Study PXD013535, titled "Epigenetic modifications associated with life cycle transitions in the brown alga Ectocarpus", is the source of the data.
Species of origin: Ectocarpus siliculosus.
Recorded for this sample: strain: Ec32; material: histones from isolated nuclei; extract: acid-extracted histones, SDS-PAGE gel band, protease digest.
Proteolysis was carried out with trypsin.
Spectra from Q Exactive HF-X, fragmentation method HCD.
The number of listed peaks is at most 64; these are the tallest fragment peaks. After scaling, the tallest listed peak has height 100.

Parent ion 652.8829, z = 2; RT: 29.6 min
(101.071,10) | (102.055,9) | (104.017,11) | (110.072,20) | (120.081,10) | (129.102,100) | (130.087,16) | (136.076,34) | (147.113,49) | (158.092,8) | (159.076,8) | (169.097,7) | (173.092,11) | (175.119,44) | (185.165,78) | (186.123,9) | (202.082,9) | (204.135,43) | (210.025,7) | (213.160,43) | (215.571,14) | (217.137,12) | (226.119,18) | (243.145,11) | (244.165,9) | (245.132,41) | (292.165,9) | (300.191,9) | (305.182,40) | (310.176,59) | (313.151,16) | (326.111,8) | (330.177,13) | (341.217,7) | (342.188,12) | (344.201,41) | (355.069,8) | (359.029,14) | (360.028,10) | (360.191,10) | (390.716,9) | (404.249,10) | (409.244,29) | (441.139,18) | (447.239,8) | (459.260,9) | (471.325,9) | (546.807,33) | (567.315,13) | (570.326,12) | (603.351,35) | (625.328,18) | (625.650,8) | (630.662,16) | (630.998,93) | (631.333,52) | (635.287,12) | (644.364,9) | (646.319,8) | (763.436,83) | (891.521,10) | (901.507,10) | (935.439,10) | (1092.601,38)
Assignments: 147.113 is y1, 204.135 is y2, 305.182 is y3, 404.249 is y4, 567.315 is y5, 763.436 is y7, 891.521 is y8, 1092.601 is y10, 546.807 is y10 2+, 603.351 is y11 2+, 213.160 is b2, 300.191 is b3, 901.507 is b8, 129.102 is y1-H2O, 130.087 is y1-NH3, 186.123 is y2-H2O, 185.165 is a2, 644.364 is precursor-NH3 2+, 330.177 is int(SNK), 360.191 is int(PVY), 459.260 is int(PVYV), 136.076 is Imm-Y
Call: VLSNKPVYVTGK (99%)
Modifications: none
Formula: C60H101N15O17
Precursor mass error: +1.0 ppm
Share of listed intensity explained: 48%
Bond coverage: 10 of 11
From protein: FACT complex subunit SSRP1 (Esi_0159_0081, D7FLF8)
Protein positions: 323-334